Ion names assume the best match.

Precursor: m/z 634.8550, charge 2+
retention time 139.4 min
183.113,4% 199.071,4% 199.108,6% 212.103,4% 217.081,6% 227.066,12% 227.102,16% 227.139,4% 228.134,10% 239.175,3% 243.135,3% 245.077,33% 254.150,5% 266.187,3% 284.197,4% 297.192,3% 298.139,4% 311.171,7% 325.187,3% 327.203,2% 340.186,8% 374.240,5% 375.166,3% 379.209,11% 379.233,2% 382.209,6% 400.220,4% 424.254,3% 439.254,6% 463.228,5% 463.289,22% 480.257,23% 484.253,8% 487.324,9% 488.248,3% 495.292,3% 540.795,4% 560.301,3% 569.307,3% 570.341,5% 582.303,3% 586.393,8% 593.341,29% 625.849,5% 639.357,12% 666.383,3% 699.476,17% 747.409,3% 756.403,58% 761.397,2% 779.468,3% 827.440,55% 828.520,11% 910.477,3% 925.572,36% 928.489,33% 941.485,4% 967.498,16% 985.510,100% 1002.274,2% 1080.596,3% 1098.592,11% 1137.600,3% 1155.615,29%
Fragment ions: y3+ at 379.209 | y4+ at 480.257 | y5+ at 593.341 | y6+ at 756.403 | y7+ at 827.440 | y8+ at 928.489 | y9+ at 985.510 | y10+ at 1098.592 | y11+ at 1155.615 | b3+ at 284.197 | y4-NH3+ at 463.228 | y8-H2O+ at 910.477 | y9-H2O+ at 967.498 | y9-H2O++ at 484.253 | y10-H2O++ at 540.795 | y11-H2O+ at 1137.600 | y11-H2O++ at 569.307 | b3-H2O+ at 266.187 | b5-H2O+ at 424.254 | b6-H2O+ at 495.292 | parent-H2O++ at 625.849 | int(GLG) at 228.134
What it could be:
1) LGLGTAYLTGFR | confident, 99%
PTMs: none
Elemental formula: C59H93N15O16
Mass error: +2.3 ppm
Cleavages seen: 9 of 11
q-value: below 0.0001
Neutral mass: 1267.695 Da
Residues whose order the peaks leave open: G10-R12

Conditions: This one is from Chlorobaculum tepidum TLS. Sample details: material: whole cell lysate; time: 40 hours post incubation. The protein sample was treated with trypsin for digestion. The experiment used HCD for fragmentation.